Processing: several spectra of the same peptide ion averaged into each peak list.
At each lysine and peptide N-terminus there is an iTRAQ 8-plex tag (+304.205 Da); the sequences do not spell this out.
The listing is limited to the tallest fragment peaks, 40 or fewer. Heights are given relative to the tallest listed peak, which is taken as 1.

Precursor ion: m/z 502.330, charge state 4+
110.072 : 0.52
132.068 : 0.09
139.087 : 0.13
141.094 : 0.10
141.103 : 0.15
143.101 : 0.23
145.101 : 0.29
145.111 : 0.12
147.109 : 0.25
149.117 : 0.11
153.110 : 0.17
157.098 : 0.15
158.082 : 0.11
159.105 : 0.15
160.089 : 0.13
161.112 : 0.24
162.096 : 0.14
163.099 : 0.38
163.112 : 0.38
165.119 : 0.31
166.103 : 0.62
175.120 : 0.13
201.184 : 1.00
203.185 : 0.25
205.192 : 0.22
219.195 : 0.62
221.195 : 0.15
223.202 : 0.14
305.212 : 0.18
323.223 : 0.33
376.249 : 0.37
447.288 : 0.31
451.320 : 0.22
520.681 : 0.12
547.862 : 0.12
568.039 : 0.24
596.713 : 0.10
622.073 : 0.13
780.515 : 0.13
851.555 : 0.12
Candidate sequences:
#1 AAPVIRPNKK: 0.90
Chemical formula: C70[13C]21H160N25[15N]3O21; Share of listed intensity explained: 15%; From protein: Transcription antitermination protein NusB (nusB, P0A780); Location: 130-139; Residues whose order the peaks leave open: P3-R6, P7-K9
Fragment annotation:
110.072 : 0.52 (?)
132.068 : 0.09 (?)
139.087 : 0.13 (?)
141.094 : 0.10 (?)
141.103 : 0.15 (?)
143.101 : 0.23 (?)
145.101 : 0.29 (?)
145.111 : 0.12 (?)
147.109 : 0.25 (?)
149.117 : 0.11 (?)
153.110 : 0.17 (?)
157.098 : 0.15 (?)
158.082 : 0.11 (?)
159.105 : 0.15 (?)
160.089 : 0.13 (?)
161.112 : 0.24 (?)
162.096 : 0.14 (?)
163.099 : 0.38 (?)
163.112 : 0.38 (?)
165.119 : 0.31 (?)
166.103 : 0.62 (?)
175.120 : 0.13 (?)
201.184 : 1.00 (?)
203.185 : 0.25 (?)
205.192 : 0.22 (?)
219.195 : 0.62 (?)
221.195 : 0.15 (?)
223.202 : 0.14 (?)
305.212 : 0.18 (tag ion)
323.223 : 0.33 (?)
376.249 : 0.37 (b1)
447.288 : 0.31 (b2)
451.320 : 0.22 (y1)
520.681 : 0.12 (y8+++)
547.862 : 0.12 (y4++)
568.039 : 0.24 (?)
596.713 : 0.10 (?)
622.073 : 0.13 (?)
780.515 : 0.13 (y8++)
851.555 : 0.12 (?)

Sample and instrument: The biological source of the sample is Escherichia coli. The experiment used HCD for fragmentation.